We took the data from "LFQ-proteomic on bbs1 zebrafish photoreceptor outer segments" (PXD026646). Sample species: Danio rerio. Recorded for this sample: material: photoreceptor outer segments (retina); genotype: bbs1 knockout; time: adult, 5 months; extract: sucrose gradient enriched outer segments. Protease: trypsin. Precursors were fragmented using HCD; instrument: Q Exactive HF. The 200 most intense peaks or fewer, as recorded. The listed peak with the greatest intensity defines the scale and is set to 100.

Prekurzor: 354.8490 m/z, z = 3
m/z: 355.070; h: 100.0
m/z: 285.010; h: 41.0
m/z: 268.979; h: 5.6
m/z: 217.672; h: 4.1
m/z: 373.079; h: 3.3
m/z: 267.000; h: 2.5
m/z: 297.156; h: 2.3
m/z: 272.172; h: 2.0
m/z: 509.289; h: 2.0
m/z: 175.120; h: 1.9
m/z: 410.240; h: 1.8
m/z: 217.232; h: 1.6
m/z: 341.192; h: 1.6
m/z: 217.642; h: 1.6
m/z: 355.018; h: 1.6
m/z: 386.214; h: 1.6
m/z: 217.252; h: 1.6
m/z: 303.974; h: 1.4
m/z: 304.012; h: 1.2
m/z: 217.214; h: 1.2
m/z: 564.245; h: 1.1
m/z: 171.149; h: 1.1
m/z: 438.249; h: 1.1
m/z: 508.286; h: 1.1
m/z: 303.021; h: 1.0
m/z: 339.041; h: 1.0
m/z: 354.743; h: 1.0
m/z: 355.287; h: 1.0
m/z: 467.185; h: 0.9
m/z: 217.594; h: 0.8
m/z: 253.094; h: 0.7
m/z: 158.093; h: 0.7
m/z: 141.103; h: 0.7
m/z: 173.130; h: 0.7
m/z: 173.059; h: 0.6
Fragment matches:
m/z 175.120: y1 +R
m/z 272.172: y2 +P
m/z 386.214: y3 +N
m/z 467.185: b4
m/z 564.245: b5 +P
m/z 158.093: y1-NH3
Rank 1: VDHDPLNPR
Conf.: 0.90
Other contenders: n/a
Modified residues: none; Chemical formula: C45H71N15O15; Calculated monoisotopic mass: 1061.5254 Da; Error: -0.2 ppm; Share of listed intensity explained: 4%; Precursor neutral mass: 1061.525 Da; Order not fixed by the main ion series: V1-D4